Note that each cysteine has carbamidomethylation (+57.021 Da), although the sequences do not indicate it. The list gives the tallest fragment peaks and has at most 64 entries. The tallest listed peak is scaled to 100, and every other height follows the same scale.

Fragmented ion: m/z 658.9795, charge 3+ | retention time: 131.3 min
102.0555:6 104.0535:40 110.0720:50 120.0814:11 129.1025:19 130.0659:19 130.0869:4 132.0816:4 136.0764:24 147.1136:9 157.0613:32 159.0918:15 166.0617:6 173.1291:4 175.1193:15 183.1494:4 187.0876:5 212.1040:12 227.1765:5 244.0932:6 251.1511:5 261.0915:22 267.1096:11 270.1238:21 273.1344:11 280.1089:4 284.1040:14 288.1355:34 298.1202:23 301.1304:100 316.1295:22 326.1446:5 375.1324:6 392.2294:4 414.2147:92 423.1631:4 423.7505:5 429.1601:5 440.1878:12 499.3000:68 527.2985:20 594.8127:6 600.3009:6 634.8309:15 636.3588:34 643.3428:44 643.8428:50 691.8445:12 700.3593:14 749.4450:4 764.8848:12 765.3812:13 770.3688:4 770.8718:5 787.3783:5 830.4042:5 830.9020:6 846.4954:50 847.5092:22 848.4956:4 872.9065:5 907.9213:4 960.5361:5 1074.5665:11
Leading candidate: Q(deam)WMENPNNNPIHPNLR 99%
Formula: C85H127N27O26S
Mass error: +0.0 ppm
Taxon: Homo sapiens
Residues the ladder does not order: Q1-W2, P13-L15
Fragment ions:
102.0555 6 a1+
104.0535 40 immonium M
110.0720 50 immonium H
120.0814 11 n/a
129.1025 19 n/a
130.0659 19 n/a
130.0869 4 n/a
132.0816 4 n/a
136.0764 24 n/a
147.1136 9 n/a
157.0613 32 n/a
159.0918 15 immonium W
166.0617 6 n/a
173.1291 4 n/a
175.1193 15 y1+
183.1494 4 n/a
187.0876 5 n/a
212.1040 12 internal NP
227.1765 5 n/a
244.0932 6 internal EN
251.1511 5 internal IH
261.0915 22 internal ME
267.1096 11 n/a
270.1238 21 n/a
273.1344 11 n/a
280.1089 4 n/a
284.1040 14 n/a
288.1355 34 a2+
298.1202 23 b2-H2O+
301.1304 100 n/a
316.1295 22 b2+
326.1446 5 internal NPN
375.1324 6 internal MEN
392.2294 4 n/a
414.2147 92 n/a
423.1631 4 n/a
423.7505 5 y7++
429.1601 5 b3-H2O+
440.1878 12 internal NPNN
499.3000 68 y4+
527.2985 20 n/a
594.8127 6 y10++
600.3009 6 n/a
634.8309 15 y11-NH3++
636.3588 34 y5+
643.3428 44 y11++
643.8428 50 y11++ M+1
691.8445 12 y12-NH3++
700.3593 14 y12++
749.4450 4 y6+
764.8848 12 y13++
765.3812 13 y13++ M+1
770.3688 4 n/a
770.8718 5 n/a
787.3783 5 n/a
830.4042 5 y14++
830.9020 6 y14++ M+1
846.4954 50 y7+
847.5092 22 n/a
848.4956 4 n/a
872.9065 5 n/a
907.9213 4 n/a
960.5361 5 y8+
1074.5665 11 n/a

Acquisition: The sample comes from Homo sapiens. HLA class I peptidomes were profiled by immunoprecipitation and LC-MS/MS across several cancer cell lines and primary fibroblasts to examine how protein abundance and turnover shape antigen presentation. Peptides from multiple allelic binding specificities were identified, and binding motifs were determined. Sample details: material: cells; extract: HLA class I bound peptides (immunoprecipitation); fraction: SCX fraction 3. The technique used to fragment the peptides was HCD.